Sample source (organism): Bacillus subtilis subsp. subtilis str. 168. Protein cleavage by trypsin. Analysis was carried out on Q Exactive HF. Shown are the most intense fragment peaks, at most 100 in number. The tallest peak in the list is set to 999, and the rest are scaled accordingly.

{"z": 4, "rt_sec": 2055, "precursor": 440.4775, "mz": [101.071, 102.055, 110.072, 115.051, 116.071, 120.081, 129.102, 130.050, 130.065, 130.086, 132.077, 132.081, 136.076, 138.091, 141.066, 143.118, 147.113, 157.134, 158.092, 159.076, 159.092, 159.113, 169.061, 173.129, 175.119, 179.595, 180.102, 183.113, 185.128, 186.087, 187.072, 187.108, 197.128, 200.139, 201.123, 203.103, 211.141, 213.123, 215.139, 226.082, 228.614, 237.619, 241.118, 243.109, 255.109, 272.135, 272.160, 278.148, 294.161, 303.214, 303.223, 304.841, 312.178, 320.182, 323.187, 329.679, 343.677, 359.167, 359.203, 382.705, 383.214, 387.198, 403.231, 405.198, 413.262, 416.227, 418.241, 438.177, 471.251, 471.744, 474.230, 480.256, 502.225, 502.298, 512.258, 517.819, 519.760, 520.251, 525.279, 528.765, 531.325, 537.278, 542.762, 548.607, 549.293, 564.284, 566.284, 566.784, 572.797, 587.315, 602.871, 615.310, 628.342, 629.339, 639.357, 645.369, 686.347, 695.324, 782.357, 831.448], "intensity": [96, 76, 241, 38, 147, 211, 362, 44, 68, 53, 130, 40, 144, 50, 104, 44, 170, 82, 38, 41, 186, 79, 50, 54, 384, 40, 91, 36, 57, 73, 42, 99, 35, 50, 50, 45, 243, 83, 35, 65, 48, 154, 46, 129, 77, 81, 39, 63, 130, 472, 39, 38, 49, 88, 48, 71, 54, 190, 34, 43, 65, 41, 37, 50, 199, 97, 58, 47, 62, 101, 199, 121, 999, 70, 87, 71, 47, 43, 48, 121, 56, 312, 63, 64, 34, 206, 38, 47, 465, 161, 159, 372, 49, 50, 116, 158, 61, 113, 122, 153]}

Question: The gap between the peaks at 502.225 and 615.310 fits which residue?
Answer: A gap of 113.085 fits leucine or isoleucine (L/I), residue mass 113.084.

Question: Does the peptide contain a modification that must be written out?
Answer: Nope.

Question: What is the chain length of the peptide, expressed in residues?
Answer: It has 14 residues.

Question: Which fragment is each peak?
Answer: 101.071 = imm Q, 102.055 = imm E, 157.134 = internal-IA-CO, 158.092 = y1-NH3, 159.092 = imm W, 175.119 = y1, 185.128 = internal-IA, 186.087 = internal-AN, 243.109 = internal-NQ, 255.109 = b2-NH3, 272.135 = b2, 303.214 = y2, 323.187 = y5(2+), 343.677 = b6(2+), 387.198 = internal-RTE, 416.227 = y6(2+), 418.241 = y3, 471.251 = y7-H2O(2+), 471.744 = y7-NH3(2+), 474.230 = a4, 480.256 = y7(2+), 502.225 = b4, 528.765 = y8-NH3(2+), 531.325 = y4, 537.278 = y8(2+), 564.284 = y9-NH3(2+), 572.797 = y9(2+), 587.315 = a5, 615.310 = b5, 628.342 = y5-NH3, 629.339 = y10(2+), 645.369 = y5, 686.347 = b6, 831.448 = y6

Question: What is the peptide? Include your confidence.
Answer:
#1 DRTEIANQWNLDKR - 0.99

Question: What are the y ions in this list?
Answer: y1, y2, y3, y4, y5, y6, y7, y8, y9 and y10.